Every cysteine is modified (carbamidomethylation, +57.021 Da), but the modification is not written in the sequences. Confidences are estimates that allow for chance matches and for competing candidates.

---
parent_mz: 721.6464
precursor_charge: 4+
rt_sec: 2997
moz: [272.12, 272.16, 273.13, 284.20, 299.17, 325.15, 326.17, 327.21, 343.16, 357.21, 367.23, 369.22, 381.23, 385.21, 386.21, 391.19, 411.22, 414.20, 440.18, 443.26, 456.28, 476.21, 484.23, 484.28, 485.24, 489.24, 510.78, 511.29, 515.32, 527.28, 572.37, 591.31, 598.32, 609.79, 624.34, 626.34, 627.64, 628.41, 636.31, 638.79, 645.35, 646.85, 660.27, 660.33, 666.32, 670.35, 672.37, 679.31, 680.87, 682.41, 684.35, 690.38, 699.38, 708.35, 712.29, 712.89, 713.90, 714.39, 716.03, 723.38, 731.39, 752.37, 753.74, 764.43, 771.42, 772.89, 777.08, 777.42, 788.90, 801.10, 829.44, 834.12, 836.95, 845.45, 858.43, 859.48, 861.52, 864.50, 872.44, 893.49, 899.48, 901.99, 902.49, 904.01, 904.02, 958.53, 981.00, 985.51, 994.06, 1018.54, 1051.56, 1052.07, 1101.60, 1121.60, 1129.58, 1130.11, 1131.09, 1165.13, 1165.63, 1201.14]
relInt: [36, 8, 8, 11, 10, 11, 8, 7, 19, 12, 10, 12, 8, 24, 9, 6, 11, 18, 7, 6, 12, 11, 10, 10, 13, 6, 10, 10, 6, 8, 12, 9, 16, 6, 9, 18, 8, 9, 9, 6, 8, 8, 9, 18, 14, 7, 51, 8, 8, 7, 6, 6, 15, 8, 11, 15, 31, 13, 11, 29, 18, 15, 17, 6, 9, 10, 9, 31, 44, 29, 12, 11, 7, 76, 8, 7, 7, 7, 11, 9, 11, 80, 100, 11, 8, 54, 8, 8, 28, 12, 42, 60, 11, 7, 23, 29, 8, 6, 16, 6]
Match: AEALVAAGVDAIIIDTAHGHTEGVVNVLK (prob. 0.99)
Modified residues: none | Monoisotopic mass: 2882.5502 Da | Precursor mass error: +2.2 ppm | Share of listed intensity explained: 46% | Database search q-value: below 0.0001 | Protein match: Inosine-5'-monophosphate dehydrogenase (guaB, A0A444VY22) | Position in protein: 237-265 | Measured neutral mass: 2882.556 Da | Order not shown by the fragments: A1-A3, G8-V9, H18-V24, V25-K29
Peak labels: 272.12 [b3] | 284.20 [int. ALV] | 299.17 [int. VAAG] | 343.16 [int. AGVD] | 357.21 [a4] | 385.21 [b4] | 456.28 [y4-NH3] | 484.28 [b5] | 572.37 [y5] | 626.34 [b7] | 645.35 [y12^2] | 680.87 [y13^2] | 731.39 [y14^2] | 764.43 [b9-H2O] | 777.08 [y23^3] | 788.90 [y15^2] | 836.95 [y16-NH3^2] | 845.45 [y16^2] | 893.49 [y17-NH3^2] | 901.99 [y17^2] | 902.49 [y17^2 13C] | 958.53 [y18^2] | 994.06 [y19^2] | 1051.56 [y20^2] | 1052.07 [y20^2 13C] | 1165.13 [y23^2] | 1165.63 [y23^2 13C]

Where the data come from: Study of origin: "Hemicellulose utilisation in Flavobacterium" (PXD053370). The material is from Flavobacterium sp. F52. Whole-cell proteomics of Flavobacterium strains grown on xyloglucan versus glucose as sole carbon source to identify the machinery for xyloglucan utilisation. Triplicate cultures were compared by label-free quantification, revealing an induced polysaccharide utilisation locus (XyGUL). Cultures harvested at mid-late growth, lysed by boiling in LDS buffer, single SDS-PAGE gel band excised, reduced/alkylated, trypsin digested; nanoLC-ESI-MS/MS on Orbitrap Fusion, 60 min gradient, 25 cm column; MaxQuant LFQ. Experimental condition: strain: DSM2064 (UW101); material: whole cells; medium: minimal A medium with xyloglucan. Enzymatic digestion was performed using trypsin. MS instrument: Orbitrap Fusion.